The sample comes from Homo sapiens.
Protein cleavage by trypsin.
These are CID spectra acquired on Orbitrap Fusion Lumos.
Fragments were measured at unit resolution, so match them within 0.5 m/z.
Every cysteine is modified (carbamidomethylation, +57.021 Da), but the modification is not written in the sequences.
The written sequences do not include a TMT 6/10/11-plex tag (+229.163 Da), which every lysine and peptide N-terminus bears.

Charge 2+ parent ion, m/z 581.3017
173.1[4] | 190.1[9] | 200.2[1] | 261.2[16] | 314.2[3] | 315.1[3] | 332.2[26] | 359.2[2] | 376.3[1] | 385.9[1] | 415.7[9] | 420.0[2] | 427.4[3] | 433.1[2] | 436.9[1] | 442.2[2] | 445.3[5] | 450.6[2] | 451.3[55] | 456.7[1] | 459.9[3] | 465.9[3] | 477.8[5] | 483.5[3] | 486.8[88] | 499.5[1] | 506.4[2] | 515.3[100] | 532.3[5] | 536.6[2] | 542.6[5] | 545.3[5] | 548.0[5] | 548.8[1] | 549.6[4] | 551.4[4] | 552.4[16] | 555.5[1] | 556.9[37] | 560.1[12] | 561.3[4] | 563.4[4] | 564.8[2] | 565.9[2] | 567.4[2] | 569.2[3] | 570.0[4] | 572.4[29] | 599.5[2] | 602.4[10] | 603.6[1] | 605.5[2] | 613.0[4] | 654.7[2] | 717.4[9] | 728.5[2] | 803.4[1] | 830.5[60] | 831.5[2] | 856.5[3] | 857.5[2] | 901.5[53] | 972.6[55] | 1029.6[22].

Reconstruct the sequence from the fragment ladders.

The precursor, m/z 581.3017 with charge state 2+, has neutral mass 1160.589 Da.

y fragments, read from the C-terminus, starting with one water and one proton (19.018):
y2 190.1: +171.1 = perhaps G + N (order unknown)
y3 261.2: +71.1 = A
y4 332.2: +71.0 = A
y5 445.3: +113.1 = L/I
y6 560.1: +114.8 = D
What is left from the last y ion to MH+: 601.5 = possibly W + W, after taking off the terminal +229.16

b series from the N-terminal end, starting value H+ (1.007):
b1 359.2: +358.2 = E with the terminal +229.16
b 602.4: +243.2 = perhaps D + Q, or E + N, or G + W, or R + S (order unknown)
b 717.4: +115.0 = D
b 830.5: +113.1 = L/I
b 901.5: +71.0 = A
b 972.6: +71.1 = A
b 1029.6: +57.0 = G
Mass difference, last b ion to MH+ minus H2O: 114.0 = N

Result: E<243.2>DLAAGN, incomplete where a mass is shown. I and L are not distinguished.

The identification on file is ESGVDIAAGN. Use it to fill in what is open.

243.2 Da is SGV, whose residues add up to 243.122.
Whole peptide: calculated 1160.588 Da, measured 1160.589.

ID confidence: firm, 99%
Matched peaks: 190.1 [y2], 261.2 [y3], 332.2 [y4], 445.3 [y5], 560.1 [y6], 359.2 [b1], 602.4 [b4], 717.4 [b5], 830.5 [b6], 901.5 [b7], 972.6 [b8], 1029.6 [b9], 173.1 [y2-NH3], 314.2 [y4-H2O], 572.4 [precursor-H2O++], 561.3 [y6 isotope], 603.6 [b4 isotope], 831.5 [b6 isotope]